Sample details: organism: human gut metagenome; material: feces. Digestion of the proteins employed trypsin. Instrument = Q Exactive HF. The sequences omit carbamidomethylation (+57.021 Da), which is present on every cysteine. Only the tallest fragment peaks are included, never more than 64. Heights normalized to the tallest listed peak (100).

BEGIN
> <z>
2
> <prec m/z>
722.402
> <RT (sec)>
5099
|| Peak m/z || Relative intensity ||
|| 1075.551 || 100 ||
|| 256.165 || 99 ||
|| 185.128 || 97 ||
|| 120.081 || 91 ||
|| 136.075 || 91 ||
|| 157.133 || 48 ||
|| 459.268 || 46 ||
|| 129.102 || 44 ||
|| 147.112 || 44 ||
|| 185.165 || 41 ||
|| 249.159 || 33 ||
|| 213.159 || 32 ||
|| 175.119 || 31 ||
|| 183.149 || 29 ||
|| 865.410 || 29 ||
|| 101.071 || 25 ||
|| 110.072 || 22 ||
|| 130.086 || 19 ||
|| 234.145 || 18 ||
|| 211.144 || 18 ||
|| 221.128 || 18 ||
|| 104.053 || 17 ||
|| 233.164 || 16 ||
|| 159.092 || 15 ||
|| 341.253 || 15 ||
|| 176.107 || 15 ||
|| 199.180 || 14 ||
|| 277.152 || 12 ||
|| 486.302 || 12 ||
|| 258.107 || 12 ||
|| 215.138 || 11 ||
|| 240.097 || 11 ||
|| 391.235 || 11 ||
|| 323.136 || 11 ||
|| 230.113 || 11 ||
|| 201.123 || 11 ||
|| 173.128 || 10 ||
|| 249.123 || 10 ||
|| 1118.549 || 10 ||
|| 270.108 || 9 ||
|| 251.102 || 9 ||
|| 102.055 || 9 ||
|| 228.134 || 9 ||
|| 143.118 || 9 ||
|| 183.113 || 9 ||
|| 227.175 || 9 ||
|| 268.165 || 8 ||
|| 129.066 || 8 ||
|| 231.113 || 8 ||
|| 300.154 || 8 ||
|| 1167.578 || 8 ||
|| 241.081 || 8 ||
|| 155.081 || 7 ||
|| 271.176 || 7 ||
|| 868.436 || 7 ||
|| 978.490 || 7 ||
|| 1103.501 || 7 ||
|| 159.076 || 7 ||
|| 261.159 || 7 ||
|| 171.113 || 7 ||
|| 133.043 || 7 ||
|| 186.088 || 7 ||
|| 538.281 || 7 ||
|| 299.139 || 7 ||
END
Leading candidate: IAAIPIGYADGLNR
Confidence in the match: 0.99
Molecular formula: C65H106N18O19; Calculated monoisotopic mass: 1442.7882 Da; Share of listed intensity explained: 40%; Precursor neutral mass: 1442.789 Da; Stretches of unproven order: I1-A2, G7-D10, G11-N13
What each peak is: 136.075 is immonium Y | 157.133 is a2 | 175.119 is y1 | 185.128 is b2 | 256.165 is b3 | 268.165 is PIG internal | 459.268 is y4 | 538.281 is y10^2 | 865.410 is y8 | 978.490 is y9 | 1075.551 is y10